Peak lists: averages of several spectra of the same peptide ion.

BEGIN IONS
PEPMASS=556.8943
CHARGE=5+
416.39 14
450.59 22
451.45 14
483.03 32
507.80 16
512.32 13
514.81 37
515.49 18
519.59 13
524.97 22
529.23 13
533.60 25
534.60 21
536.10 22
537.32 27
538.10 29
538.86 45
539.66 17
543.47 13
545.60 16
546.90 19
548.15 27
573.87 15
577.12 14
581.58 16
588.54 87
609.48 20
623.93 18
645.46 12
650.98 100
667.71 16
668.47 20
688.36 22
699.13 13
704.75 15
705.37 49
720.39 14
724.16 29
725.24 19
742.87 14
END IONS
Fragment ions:
483.03 → y10^3+
514.81 → y6^2+
537.32 → b2-H2O
588.54 → y2 or y7^2+
650.98 → y14^3+
668.47 → b3
688.36 → y9^2+
705.37 → y15^3+
724.16 → y10^2+
Suggested sequence: [iTRAQ8plex]-SYLYC[Carbamidomethyl]EDVAEAFEVVLHK[iTRAQ8plex] (confidence 99%)
Modifications: an iTRAQ 8-plex tag on the N-terminus, carbamidomethylation on C5 and an iTRAQ 8-plex tag on K18 | Monoisotopic mass: 2779.4352 Da | Order not fixed by the main ion series: S1-L3, C5-V8, E10-F12, E13-K18

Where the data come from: organism=Arabidopsis thaliana. Fragmentation was done with CID. The fragment scans are low resolution (about ±0.5 m/z).